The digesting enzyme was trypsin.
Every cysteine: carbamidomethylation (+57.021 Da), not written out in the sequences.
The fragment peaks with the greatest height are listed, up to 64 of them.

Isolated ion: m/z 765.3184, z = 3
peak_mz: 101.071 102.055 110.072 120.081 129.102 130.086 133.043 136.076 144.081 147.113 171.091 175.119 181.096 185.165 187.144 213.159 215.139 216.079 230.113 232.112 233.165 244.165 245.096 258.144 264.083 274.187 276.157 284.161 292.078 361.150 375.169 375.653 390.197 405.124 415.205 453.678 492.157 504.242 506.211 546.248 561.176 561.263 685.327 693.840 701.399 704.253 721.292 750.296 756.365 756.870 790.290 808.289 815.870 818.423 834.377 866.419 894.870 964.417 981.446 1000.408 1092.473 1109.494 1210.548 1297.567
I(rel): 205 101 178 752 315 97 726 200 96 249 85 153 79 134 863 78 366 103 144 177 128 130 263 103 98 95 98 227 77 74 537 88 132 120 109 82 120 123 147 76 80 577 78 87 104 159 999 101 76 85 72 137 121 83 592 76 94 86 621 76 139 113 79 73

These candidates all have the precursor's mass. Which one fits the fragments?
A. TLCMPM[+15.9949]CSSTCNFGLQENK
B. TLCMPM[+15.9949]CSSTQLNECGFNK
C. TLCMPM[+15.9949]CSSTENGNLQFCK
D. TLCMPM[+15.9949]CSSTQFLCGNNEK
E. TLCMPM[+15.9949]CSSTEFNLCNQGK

D, i.e. TLCMPM[+15.9949]CSSTQFLCGNNEK.

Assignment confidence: near certain
Fragment assignments: 101.07: Imm-Q; 102.06: Imm-E; 120.08: Imm-F; 129.10: y1-H2O+; 130.09: y1-NH3+; 133.04: Imm-C(cam); 147.11: y1+; 187.14: a2+; 215.14: b2+; 230.11: internal TQ; 245.10: internal PM[+15.9949]; 258.14: y2-H2O+; 264.08: internal CM-CO; 276.16: y2+; 292.08: internal CM; 361.15: y6++; 375.17: b3+; 390.20: y3+; 405.12: internal PM[+15.9949]C; 492.16: internal PM[+15.9949]CS; 504.24: y4+; 506.21: b4+; 546.25: y9-H2O++; 561.26: y5+; 721.29: y6+; 750.30: b6+; 834.38: y7+; 894.87: y15++; 964.42: y8-NH3+; 981.45: y8+; 1092.47: y9-NH3+; 1109.49: y9+; 1210.55: y10+